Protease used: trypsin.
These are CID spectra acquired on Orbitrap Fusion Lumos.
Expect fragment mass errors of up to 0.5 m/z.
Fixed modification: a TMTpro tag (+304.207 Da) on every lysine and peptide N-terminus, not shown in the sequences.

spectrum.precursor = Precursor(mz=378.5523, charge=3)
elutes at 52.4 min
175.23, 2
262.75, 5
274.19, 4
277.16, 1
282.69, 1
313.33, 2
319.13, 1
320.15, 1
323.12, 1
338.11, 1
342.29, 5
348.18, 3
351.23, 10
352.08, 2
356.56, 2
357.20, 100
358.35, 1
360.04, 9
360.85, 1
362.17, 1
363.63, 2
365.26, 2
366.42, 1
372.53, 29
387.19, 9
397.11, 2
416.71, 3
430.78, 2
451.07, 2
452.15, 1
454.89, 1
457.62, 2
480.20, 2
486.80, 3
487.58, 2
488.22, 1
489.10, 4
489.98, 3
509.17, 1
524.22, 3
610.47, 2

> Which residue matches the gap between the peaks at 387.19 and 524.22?
Delta = 137.03; match: histidine (H) (residue mass 137.06).

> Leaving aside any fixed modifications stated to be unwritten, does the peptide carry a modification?
Yes, oxidation on M2.

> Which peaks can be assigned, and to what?
| m/z | ion |
|---|---|
| 274.19 | y2 |
| 387.19 | y3 |
| 524.22 | y4 |
| 262.75 | y4++ |
| 430.78 | b5++ |
| 372.53 | parent-H2O+++ |

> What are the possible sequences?
GM(+15.99)THIVR
ID confidence: 0.99
Also possible: none close

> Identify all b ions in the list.
b5.

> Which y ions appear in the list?
y2, y3 and y4.

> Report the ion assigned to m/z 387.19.
m/z 387.19 is labelled y3, which refers to the last 3 residues (IVR), charge 1+.